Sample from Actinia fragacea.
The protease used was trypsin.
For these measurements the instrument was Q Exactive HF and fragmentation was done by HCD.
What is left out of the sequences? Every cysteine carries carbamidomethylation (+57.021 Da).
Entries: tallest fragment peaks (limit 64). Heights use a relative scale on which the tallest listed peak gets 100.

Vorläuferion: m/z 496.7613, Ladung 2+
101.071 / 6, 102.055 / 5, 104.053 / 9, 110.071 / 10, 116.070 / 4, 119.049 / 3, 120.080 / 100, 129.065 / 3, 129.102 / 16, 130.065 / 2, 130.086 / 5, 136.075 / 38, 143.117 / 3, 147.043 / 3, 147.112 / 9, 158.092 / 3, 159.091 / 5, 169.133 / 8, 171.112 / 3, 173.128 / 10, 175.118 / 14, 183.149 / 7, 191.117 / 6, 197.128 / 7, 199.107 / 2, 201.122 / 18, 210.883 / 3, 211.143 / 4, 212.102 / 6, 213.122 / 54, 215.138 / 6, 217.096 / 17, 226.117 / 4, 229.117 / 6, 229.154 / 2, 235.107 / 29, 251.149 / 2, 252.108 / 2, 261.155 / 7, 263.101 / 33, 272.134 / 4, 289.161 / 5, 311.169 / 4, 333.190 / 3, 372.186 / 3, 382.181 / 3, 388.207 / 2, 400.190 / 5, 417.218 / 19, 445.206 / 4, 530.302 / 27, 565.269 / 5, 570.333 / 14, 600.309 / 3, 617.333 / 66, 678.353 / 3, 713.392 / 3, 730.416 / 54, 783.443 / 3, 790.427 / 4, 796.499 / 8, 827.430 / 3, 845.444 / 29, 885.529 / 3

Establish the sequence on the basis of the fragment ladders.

Precursor: m/z 496.7613; charge: 2+; neutral mass: 991.508 Da.

With water plus a proton (19.018) as the starting point, the y ladder from the C-terminus reads:
y1 175.118: +156.100 = R
y2 289.161: +114.043 = N
y3 417.218: +128.057 = Q
y4 530.302: +113.084 = L/I
y5 617.333: +87.031 = S
y6 730.416: +113.083 = L/I
y7 845.444: +115.028 = D
Subtract the last y ion from the whole peptide (MH+): 147.07 = F

FDLSIQNR matches; calculated mass 991.509 Da. Telling L from I takes more than these masses.

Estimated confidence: confident, 99%
Matched peaks:
175.118  y(1)
289.161  y(2)
417.218  y(3)
530.302  y(4)
617.333  y(5)
730.416  y(6)
845.444  y(7)
263.101  b(2)
158.092  y(1)-NH3
272.134  y(2)-NH3
400.190  y(3)-NH3
600.309  y(5)-NH3
713.392  y(6)-NH3
827.430  y(7)-H2O
445.206  b(4)-H2O
235.107  a(2)
173.128  internal LS-CO
201.122  internal LS
229.117  internal DL
101.071  imm. Q
120.080  imm. F